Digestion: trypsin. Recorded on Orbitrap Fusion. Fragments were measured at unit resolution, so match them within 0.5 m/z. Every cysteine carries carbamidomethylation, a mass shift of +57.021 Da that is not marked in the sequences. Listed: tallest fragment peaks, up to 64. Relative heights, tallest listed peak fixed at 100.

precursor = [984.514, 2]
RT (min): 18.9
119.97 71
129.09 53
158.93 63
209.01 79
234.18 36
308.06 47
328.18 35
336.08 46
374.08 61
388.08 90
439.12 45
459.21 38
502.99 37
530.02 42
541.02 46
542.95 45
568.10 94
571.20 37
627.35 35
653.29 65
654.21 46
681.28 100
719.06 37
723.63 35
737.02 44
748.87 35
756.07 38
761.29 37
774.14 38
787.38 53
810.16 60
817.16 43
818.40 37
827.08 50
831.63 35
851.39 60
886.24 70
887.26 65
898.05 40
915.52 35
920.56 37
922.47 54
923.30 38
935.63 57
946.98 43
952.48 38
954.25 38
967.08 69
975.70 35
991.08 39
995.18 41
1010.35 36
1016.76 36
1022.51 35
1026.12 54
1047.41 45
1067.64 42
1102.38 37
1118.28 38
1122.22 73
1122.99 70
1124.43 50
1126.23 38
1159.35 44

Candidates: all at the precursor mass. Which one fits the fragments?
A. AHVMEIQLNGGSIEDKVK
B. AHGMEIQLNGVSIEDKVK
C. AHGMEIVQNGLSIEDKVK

The peptide is AHVMEIQLNGGSIEDKVK (A).

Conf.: 99%
Marked peaks: 209.01 (b2), 308.06 (b3), 374.08 (y3), 439.12 (b4), 568.10 (b5), 681.28 (b6), 818.40 (y7), 922.47 (b8), 923.30 (b8 M+1), 975.70 (precursor-H2O^2+)